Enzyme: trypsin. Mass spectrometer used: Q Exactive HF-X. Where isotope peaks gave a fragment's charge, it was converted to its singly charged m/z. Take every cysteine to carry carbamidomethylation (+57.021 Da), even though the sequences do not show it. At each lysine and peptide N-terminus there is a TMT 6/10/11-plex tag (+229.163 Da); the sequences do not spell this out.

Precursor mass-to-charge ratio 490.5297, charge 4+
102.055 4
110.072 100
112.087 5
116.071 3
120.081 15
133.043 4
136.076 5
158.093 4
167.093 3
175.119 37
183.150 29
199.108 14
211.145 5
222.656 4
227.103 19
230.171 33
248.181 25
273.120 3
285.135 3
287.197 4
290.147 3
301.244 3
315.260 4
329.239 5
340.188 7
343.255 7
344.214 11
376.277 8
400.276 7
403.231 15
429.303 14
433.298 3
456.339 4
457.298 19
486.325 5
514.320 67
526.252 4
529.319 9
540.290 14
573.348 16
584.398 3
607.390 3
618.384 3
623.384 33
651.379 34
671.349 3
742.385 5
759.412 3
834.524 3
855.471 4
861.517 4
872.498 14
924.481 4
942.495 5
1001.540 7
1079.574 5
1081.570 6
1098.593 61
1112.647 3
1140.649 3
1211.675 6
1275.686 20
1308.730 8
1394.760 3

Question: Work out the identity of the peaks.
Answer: y1 175.12, y3^2 222.66, y4 573.35, y6 759.41, y7 872.50, y8 1001.54, y9 1098.59, y10 1211.68, y11 1308.73, b2 344.21, b3 457.30, b4 514.32, b5 651.38, b7 861.52, y1-NH3 158.09, y5-NH3 671.35, y6-NH3 742.39, y7-NH3 855.47, y9-NH3 1081.57, a3 429.30, a4 486.33, a5 623.38, internal-PL-CO 183.15, internal-PE-CO 199.11, internal-PL 211.15, internal-PE 227.10, internal-LPE 340.19, internal-PELAD 526.25, immonium E 102.06, immonium H 110.07, immonium R-NH3 112.09, intact tag 230.17

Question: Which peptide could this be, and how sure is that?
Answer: GGLGHPLPELADELRR - 99%

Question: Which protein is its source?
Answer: Semaphorin-4C (SEMA4C, Q9C0C4), residues 800 to 815.

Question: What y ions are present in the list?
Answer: y1, y3, y4, y6, y7, y8, y9, y10 and y11.